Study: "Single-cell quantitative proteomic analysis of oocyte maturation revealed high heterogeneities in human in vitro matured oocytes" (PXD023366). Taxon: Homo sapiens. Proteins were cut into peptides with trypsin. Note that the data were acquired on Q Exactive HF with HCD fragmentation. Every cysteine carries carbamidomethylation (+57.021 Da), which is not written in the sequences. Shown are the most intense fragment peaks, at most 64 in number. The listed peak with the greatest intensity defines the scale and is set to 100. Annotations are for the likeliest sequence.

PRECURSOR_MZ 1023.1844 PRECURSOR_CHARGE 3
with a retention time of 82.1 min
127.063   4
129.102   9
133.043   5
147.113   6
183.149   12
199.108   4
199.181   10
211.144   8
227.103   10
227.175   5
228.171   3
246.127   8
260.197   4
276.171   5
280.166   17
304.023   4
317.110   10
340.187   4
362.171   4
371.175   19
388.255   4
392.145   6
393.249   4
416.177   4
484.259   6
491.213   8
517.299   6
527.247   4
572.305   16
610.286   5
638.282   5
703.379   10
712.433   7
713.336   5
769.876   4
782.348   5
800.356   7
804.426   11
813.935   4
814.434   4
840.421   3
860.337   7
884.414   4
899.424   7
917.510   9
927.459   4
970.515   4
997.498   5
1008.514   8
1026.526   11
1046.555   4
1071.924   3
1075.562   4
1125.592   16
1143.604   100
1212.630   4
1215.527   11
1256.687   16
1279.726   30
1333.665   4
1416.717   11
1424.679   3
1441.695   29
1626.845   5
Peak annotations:
y1 147.11
y2 260.20
y3 388.26
y4 517.30
y5 703.38
y6 804.43
y7 917.51
y8 1046.56
y9 1143.60
y9^2 572.31
y10 1256.69
y11 1416.72
y13 1626.85
y13^2 813.94
b2 227.18
b7 840.42
b8 927.46
b9 1026.53
b10 1125.59
b11 1212.63
b14 1441.70
b15^2 769.88
y1-18 129.10
b9-18 1008.51
a2 199.18
internal LP-28 183.15
internal PE-28 199.11
internal LP 211.14
internal PE 227.10
internal SGGD 317.11
internal IPE 340.19
internal PLC 371.18
internal PLCI 484.26
Imm-C(cam) 133.04
y13^2 isotope 814.43
Candidate: LLPDHTYSVVSGGDPLCIPELTWEQLK
Match confidence: confident
Lower-ranked matches: none in contention
PTMs: only the fixed ones
Monoisotopic mass: 3066.5372 Da
Mass error: -1.9 ppm
Explained intensity: 68%
Bond coverage: 19 of 26
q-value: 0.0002
Species: Homo sapiens
Precursor neutral mass: 3066.531 Da
Order not shown by the fragments: P3-Y7, G12-D14